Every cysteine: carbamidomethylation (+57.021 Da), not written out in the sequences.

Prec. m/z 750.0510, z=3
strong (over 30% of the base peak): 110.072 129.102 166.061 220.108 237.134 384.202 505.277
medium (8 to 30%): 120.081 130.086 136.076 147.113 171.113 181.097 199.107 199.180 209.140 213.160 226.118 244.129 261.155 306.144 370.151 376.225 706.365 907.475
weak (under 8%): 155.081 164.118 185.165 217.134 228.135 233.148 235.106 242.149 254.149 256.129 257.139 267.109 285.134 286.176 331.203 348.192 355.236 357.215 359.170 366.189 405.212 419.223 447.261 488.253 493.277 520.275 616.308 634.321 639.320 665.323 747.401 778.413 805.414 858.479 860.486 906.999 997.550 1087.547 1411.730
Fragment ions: 237.134: b2, 110.072: imm. H, 505.277: y4, 129.102: y1-H2O, 384.202: b3, 261.155: y2, 209.140: a2, 171.113: internal-PT-CO, 147.113: y1, 199.107: internal-PT, 706.365: y12^2+, 120.081: imm. F, 244.129: y2-NH3, 181.097: internal-PT-H2O, 130.086: y1-NH3, 665.323: internal-PSTEHL, 155.081: internal-GP, 1411.730: y12, 359.170: internal-PFN, 860.486: y7, 267.109: internal-EH, 634.321: y5, 747.401: y6, 616.308: y5-H2O, 419.223: b8^2+, 285.134: internal-HF, 257.139: internal-HF-CO, 366.189: b3-H2O, 639.320: b6, 488.253: y4-NH3, 805.414: y14^2+, 997.550: y8, 256.129: internal-GPT, 520.275: b5-H2O, 493.277: internal-EHLI
Interpretation: VHFGPTPTPSTEHLIEPFNK, 99%
Modifications: none
Molecular formula: C104H154N26O30
Precursor mass error: -0.6 ppm
Protein match: Formyltetrahydrofolate deformylase (NCU09911, Q7S145)
Position in protein: 54-73
Taxon: Neurospora crassa
Measured neutral mass: 2247.131 Da

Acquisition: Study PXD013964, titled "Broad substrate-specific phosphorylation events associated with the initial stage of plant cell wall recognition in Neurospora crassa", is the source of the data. Organism of origin: Neurospora crassa. Conditions of this sample: strain: FGSC 2489; genotype: wild type; medium: Vogel's salts, pre-grown on 2% sucrose; treatment: glucomannodextrins; dose: 2 mM; time: 2 minute. The peptides result from digestion with trypsin. Which instrument? Q Exactive.